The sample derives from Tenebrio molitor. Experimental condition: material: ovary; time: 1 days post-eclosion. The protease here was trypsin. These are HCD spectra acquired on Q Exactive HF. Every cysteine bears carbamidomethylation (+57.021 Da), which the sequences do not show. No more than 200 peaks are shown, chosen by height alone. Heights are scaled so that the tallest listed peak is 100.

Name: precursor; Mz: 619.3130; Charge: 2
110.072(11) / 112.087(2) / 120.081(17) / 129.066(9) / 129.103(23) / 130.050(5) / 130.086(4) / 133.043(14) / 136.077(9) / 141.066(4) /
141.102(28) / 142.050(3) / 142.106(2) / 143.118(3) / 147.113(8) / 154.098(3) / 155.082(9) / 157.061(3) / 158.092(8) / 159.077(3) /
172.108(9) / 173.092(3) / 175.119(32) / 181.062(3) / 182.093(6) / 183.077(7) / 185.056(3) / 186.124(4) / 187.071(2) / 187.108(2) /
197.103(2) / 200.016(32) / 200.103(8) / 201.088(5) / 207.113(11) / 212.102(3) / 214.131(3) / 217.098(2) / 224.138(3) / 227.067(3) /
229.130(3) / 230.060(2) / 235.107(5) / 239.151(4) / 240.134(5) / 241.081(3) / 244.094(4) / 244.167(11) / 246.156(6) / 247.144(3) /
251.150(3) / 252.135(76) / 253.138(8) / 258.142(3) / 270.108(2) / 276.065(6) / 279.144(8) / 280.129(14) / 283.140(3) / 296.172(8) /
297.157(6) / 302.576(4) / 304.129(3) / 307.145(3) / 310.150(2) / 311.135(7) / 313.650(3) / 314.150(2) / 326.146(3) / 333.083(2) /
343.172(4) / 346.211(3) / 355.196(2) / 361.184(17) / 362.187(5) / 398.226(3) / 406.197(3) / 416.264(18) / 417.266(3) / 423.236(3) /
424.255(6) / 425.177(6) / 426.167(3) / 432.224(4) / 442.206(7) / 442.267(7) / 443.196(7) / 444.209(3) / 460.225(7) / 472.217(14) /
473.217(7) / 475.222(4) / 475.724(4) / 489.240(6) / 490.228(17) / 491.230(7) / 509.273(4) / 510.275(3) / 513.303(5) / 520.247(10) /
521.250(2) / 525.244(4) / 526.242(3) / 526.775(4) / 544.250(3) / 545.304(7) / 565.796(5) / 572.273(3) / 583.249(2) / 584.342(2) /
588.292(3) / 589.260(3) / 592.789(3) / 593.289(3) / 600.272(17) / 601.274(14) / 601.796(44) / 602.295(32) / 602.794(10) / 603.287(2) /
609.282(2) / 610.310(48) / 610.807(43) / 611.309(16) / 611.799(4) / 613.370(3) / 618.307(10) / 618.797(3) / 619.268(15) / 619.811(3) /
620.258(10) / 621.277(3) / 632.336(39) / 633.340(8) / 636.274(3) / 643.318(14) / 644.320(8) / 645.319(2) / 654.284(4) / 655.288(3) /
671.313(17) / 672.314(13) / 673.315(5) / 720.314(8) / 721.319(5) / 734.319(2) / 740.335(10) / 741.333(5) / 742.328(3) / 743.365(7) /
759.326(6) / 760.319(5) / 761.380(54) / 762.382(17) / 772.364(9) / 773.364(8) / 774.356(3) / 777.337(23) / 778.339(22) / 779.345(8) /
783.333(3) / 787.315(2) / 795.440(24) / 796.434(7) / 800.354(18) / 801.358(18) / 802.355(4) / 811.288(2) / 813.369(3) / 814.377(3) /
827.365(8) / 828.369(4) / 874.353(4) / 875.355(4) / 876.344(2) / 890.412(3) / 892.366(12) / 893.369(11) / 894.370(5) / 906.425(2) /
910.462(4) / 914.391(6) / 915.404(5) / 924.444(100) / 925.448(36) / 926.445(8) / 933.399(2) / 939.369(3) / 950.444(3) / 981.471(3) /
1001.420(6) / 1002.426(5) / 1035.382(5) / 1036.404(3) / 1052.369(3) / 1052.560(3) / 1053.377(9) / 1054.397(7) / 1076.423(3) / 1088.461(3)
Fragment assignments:
147.113 y1
244.167 y2
442.267 y4
513.303 y5
584.342 y6
795.440 y8
398.226 y8(2+)
910.462 y9
200.103 b2
443.196 b4
654.284 b6
129.103 y1-H2O
130.086 y1-NH3
424.255 y4-H2O
182.093 b2-H2O
183.077 b2-NH3
310.150 b3-H2O
311.135 b3-NH3
425.177 b4-H2O
426.167 b4-NH3
636.274 b6-H2O
172.108 a2
610.310 precursor-H2O(2+)
610.807 precursor-H2O(2+) 13C
611.309 precursor-H2O(2+) 13C2
Best match: QAQDPNAAPTPK (prob. 99%)
Modifications: none
Elemental formula: C52H84N16O19
Monoisotopic mass: 1236.6099 Da
Precursor mass error: +1.3 ppm
Explained intensity: 16%
Precursor neutral mass: 1236.611 Da
Order taken from the database: Q1-A2, P5-N6, P9-T10
Another precursor seems to contribute: GREEQAECDGTEEGER [z=3] - y1 175.119, b2 214.131, b3 343.172, y3 361.184, b4 472.217, y4 490.228, b5 600.272, y5 619.268, b6 671.313, y6 720.314, y7 777.337, b7 800.354, y8 892.366